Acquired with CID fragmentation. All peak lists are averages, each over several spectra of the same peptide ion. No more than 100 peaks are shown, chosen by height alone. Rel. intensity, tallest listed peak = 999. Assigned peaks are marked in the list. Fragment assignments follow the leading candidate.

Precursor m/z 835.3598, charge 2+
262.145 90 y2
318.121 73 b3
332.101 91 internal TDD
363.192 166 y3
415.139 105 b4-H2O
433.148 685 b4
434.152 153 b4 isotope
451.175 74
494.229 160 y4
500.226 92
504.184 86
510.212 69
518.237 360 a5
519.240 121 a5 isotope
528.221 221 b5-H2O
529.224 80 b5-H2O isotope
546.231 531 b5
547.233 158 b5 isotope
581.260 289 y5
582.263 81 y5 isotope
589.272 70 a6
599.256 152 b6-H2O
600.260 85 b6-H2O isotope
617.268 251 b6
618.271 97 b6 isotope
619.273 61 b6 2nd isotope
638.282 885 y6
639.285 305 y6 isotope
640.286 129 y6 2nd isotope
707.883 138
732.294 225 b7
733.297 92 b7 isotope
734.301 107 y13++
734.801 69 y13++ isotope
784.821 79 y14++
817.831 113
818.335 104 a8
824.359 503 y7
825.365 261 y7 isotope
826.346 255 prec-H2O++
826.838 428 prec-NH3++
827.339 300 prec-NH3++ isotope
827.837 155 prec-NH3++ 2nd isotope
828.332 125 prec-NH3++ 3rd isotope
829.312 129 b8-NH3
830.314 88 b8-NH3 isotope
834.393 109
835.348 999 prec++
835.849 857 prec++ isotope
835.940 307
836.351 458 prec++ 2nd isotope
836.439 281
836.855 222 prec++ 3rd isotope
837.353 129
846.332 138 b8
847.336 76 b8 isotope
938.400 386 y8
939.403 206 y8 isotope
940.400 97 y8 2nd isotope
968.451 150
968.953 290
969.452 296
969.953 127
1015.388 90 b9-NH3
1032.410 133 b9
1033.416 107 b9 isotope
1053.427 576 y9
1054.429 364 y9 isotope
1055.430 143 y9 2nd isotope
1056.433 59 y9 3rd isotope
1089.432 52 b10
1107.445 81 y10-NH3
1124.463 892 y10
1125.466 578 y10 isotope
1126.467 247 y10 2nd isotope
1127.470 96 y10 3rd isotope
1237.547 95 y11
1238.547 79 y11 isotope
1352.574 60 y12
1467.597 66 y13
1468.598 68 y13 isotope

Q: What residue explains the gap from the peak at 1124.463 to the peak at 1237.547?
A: A residue mass of 113.084, that of leucine or isoleucine (L/I), matches the observed gap of 113.084.

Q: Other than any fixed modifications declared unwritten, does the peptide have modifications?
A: None.

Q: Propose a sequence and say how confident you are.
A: TTDDIADNWGSMTSR (confident)

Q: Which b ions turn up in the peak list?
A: b3, b4, b5, b6, b7, b8, b9 and b10.